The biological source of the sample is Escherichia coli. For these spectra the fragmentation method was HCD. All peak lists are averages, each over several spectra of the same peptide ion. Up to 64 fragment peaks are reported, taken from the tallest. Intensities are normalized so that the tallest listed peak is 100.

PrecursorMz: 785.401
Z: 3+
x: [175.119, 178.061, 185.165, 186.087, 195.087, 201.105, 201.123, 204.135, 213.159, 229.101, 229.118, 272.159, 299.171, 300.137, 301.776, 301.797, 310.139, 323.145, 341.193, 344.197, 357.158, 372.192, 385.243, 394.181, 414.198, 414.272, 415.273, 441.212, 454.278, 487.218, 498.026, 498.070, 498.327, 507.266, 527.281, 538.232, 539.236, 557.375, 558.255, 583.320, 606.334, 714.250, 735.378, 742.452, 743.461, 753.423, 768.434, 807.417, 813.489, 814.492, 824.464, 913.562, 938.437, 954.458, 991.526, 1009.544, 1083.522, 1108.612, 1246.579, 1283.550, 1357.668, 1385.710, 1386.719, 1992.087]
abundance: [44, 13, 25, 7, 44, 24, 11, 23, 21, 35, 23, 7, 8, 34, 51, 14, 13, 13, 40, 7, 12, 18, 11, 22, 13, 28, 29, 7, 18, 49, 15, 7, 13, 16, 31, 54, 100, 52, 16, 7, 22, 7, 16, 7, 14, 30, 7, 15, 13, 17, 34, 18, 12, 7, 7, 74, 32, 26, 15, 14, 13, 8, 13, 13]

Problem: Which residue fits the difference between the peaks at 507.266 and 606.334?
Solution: The spacing of 99.068 matches valine (V), whose residue mass is 99.068.

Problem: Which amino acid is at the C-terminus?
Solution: Lysine, K.

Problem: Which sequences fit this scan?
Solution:
  GHQAIVEAYGGYVGQAGEILHGK (prob. 0.99)

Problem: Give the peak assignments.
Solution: y(2) +GK 204.135; y(3) +H 341.193; y(4) +L 454.278; y(7) +GEI 753.423; y(8) +A 824.464; y(10) +GQ 1009.544; y(11) +V 1108.612; y(14) +GGY 1385.710; b(2) +GH 195.087; b(3) +Q 323.145; b(4) +A 394.181; b(5) +I 507.266; b(6) +V 606.334; b(7) +E 735.378; b(11) 1083.522; b(12) +Y 1246.579; y(10)-H2O 991.526; y(14) 13C 1386.719

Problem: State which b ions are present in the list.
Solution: b2, b3, b4, b5, b6, b7, b11 and b12.

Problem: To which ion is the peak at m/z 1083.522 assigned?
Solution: m/z 1083.522 is b(11): the first 11 residues (GHQAIVEAYGG), charge 1+.

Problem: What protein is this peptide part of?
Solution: Bifunctional protein TrpGD (trpGD, P00904), residues 86 to 108.

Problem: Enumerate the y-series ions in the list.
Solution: y2, y3, y4, y7, y8, y10, y11 and y14.